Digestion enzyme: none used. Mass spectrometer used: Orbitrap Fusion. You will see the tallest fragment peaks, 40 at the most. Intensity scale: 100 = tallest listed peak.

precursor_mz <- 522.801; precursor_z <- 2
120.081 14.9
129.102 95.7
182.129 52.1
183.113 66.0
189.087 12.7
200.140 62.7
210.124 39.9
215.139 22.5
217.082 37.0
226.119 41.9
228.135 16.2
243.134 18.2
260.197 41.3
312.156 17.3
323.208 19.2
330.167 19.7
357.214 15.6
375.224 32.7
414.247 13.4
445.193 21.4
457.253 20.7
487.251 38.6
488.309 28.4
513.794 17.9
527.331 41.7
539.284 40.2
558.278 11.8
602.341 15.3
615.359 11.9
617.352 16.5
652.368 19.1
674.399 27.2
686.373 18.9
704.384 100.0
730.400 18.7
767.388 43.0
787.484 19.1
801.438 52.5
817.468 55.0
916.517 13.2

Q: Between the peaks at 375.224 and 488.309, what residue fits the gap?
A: The distance between the peaks is 113.085, which fits the residue mass of leucine or isoleucine (L/I), 113.084.

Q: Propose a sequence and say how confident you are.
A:
1) QVISELDKL [99%]

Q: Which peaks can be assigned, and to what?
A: 260.197 [y2], 375.224 [y3], 488.309 [y4], 617.352 [y5], 704.384 [y6], 817.468 [y7], 228.135 [b2], 457.253 [b8 2+], 357.214 [y3-H2O], 686.373 [y6-H2O], 210.124 [b2-H2O], 323.208 [b3-H2O], 539.284 [b5-H2O], 652.368 [b6-H2O], 767.388 [b7-H2O], 200.140 [a2], 513.794 [p-H2O 2+], 189.087 [SE-CO internal], 215.139 [EL-CO internal], 217.082 [SE internal], 243.134 [EL internal], 312.156 [ISE-H2O internal], 330.167 [ISE internal], 445.193 [SELD internal]

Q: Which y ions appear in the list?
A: y2, y3, y4, y5, y6 and y7.

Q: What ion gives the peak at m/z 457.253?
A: m/z 457.253 corresponds to b8 2+, i.e. the first 8 residues (QVISELDK), charge 2+.